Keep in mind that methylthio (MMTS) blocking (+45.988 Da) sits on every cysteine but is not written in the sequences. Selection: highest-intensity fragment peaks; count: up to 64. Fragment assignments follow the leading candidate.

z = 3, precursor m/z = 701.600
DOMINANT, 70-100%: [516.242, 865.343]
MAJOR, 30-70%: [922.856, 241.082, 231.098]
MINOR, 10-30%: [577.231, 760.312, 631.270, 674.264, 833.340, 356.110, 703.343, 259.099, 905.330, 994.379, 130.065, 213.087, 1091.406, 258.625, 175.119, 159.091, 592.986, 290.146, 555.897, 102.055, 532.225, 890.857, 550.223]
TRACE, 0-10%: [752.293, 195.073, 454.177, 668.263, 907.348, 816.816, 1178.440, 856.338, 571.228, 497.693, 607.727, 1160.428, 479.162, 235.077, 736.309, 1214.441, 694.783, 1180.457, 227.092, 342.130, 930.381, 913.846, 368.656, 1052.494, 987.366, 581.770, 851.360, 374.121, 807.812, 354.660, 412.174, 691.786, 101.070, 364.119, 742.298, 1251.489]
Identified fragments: 175.119 y1 | 290.146 y2 | 516.242 y4 | 258.625 y4++ | 631.270 y5 | 760.312 y6 | 907.348 y7 | 454.177 y7++ | 994.379 y8 | 497.693 y8++ | 1180.457 y9 | 1251.489 y10 | 694.783 y11++ | 752.293 y12++ | 816.816 y13++ | 865.343 y14++ | 577.231 y14+++ | 922.856 y15++ | 374.121 b3 | 742.298 y6-H2O | 930.381 y8-CH4SO | 807.812 y13-H2O++ | 833.340 y14-CH4SO++ | 856.338 y14-H2O++ | 890.857 y15-CH4SO++ | 913.846 y15-H2O++ | 241.082 b2-H2O | 356.110 b3-H2O | 905.330 b8-H2O | 1091.406 b9-H2O | 1178.440 b10-H2O | 102.055 a1 | 231.098 a2 | 213.087 int(DP) | 235.077 int(SM[Oxidation]) | 342.130 int(EDP) | 364.119 int(SM[Oxidation]E) | 550.223 int(PEDHA) | 736.309 int(PEDHAW) | 159.091 imm W
Likeliest peptide: EEDPEDHAWSM[Oxidation]EDPEDR (near certain)
PTMs: oxidation on M11; Formula: C85H119N23O38S; Calculated mass: 2101.7807 Da; Bond coverage: 14 of 16; Taxon: Heligmosomoides polygyrus; Neutral mass: 2101.778 Da; Order not fixed by the main ion series: P14-E15

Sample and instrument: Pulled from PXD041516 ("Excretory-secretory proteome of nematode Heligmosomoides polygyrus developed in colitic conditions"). The sample was taken from Heligmosomoides polygyrus bakeri. Conditions of this sample: material: excretory-secretory products; time: L4 stage (6 days post infection). Enzyme used for proteolysis: trypsin. Recorded on LTQ Orbitrap Elite.